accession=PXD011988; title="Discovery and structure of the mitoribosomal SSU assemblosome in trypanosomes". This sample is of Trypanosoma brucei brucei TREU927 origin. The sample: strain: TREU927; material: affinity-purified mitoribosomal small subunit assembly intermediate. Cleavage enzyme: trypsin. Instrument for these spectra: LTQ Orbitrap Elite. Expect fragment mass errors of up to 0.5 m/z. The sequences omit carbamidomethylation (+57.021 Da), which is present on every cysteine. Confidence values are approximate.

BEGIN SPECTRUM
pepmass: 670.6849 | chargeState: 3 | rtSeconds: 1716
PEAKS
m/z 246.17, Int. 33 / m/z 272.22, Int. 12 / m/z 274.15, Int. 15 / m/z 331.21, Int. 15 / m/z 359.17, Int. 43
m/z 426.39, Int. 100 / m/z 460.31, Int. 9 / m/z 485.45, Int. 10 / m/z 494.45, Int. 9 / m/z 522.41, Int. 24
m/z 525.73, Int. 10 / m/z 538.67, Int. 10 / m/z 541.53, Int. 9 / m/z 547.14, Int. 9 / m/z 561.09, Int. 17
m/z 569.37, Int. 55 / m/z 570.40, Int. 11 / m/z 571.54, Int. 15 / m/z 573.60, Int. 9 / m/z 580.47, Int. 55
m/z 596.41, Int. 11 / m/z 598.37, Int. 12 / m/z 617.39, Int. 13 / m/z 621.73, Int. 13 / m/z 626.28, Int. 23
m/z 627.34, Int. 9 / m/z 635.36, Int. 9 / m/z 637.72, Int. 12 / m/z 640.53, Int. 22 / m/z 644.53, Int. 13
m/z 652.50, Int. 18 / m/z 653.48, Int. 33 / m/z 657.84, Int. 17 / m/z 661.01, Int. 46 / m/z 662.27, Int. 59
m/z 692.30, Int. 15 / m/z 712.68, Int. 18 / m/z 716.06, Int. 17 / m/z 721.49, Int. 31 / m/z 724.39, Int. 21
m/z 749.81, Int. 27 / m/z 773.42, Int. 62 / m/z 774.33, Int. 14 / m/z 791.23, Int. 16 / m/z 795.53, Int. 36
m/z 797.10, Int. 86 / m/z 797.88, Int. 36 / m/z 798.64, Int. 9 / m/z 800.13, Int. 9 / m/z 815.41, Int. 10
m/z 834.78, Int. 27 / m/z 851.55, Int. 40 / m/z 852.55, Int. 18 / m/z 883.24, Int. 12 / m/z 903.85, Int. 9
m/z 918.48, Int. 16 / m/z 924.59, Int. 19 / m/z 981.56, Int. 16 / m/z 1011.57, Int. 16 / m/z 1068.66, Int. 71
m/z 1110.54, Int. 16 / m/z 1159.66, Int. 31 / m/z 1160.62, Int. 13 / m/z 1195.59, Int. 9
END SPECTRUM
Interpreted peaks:
m/z 246.17: y2
m/z 331.21: b4
m/z 359.17: y3
m/z 426.39: y8(2+)
m/z 485.45: b10-H2O(2+)
m/z 494.45: b10(2+)
m/z 569.37: y5 or b6
m/z 571.54: b12-H2O(2+)
m/z 580.47: b12(2+)
m/z 598.37: y12(2+)
m/z 640.53: y6
m/z 721.49: y14(2+) or b15(2+)
m/z 815.41: b8
m/z 851.55: y8
m/z 852.55: y8 M+1
m/z 883.24: b18(2+)
m/z 918.48: b19(2+)
m/z 1159.66: b12
m/z 1160.62: b12 M+1
m/z 1195.59: y12
Matches:
1) TGTAHTFVTAGDPNAPIIAR (confidence 0.99)
Mods: none | Chemical formula: C88H140N26O28 | Mass error: -0.1 ppm | Organism: Trypanosoma brucei